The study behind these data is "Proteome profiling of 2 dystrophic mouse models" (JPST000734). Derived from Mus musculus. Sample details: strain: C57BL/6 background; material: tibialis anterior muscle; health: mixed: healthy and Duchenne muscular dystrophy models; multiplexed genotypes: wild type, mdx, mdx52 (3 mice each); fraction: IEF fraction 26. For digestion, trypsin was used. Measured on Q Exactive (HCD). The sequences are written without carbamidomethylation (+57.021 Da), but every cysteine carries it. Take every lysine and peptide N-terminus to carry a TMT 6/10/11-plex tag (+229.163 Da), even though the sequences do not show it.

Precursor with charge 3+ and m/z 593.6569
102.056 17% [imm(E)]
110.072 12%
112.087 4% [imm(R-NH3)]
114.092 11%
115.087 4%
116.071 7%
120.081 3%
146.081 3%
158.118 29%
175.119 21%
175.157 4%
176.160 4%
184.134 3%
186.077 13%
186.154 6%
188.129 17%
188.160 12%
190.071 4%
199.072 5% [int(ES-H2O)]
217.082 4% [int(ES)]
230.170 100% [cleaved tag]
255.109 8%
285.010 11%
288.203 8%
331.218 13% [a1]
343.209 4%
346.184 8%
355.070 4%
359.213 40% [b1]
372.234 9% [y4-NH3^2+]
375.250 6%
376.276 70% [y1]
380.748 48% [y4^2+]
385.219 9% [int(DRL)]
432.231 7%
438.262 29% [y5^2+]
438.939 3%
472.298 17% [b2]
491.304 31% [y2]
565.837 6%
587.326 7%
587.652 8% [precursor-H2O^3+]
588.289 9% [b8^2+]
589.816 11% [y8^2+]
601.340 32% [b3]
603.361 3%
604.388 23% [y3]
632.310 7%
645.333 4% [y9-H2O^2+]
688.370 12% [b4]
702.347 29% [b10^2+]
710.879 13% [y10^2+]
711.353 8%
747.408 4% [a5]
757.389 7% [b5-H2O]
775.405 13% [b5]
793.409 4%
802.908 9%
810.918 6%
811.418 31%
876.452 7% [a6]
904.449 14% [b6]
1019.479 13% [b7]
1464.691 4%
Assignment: ELESSEDRLDK (confident, 99%)
Modifications: only the fixed ones
Calculated monoisotopic mass: 1777.9464 Da
Share of listed intensity explained: 67%
Backbone bonds with an ion: 10 of 10
Organism: Mus musculus